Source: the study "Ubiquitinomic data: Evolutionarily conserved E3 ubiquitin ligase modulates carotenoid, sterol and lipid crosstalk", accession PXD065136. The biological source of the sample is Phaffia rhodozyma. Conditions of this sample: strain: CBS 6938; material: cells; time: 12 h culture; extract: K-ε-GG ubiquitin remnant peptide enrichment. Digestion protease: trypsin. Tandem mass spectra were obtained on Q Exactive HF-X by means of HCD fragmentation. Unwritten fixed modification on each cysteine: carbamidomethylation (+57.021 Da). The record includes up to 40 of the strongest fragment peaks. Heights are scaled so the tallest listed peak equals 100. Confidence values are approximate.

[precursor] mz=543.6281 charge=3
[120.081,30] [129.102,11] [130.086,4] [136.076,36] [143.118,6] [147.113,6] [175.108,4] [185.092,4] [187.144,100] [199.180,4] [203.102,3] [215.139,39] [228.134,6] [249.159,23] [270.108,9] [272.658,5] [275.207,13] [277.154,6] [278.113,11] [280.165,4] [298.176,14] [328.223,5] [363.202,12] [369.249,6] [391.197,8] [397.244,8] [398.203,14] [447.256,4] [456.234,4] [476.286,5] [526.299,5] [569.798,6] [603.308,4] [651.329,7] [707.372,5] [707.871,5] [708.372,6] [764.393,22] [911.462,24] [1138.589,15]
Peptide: TLLYGGIFGYPGDKK, very high, 99%
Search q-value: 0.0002 | From protein: Fructose-1,6-bisphosphatase (A0A0F7SSY9) | Residues: 266-280 | Measured neutral mass: 1627.862 Da | Residues the ladder does not order: T1-L2, G5-I7, G12-D13
Assigned peaks:
120.08  imm F
129.10  y(1)-H2O
130.09  y(1)-NH3
136.08  imm Y
147.11  y(1)
187.14  a(2)
215.14  b(2)
228.13  internal-GGI
249.16  internal-LY-CO
270.11  internal-PGD
272.66  y(5)(2+)
275.21  y(2)
277.15  internal-LY
278.11  internal-YGG
328.22  b(3)
391.20  internal-LYGG
398.20  internal-PGDK
447.26  y(4)
456.23  y(8)(2+)
526.30  y(5)-H2O
569.80  y(11)(2+)
651.33  y(12)(2+)
707.37  y(6)
707.87  y(13)(2+)
708.37  y(13)(2+) M+1
764.39  y(7)
911.46  y(8)
1138.59  y(11)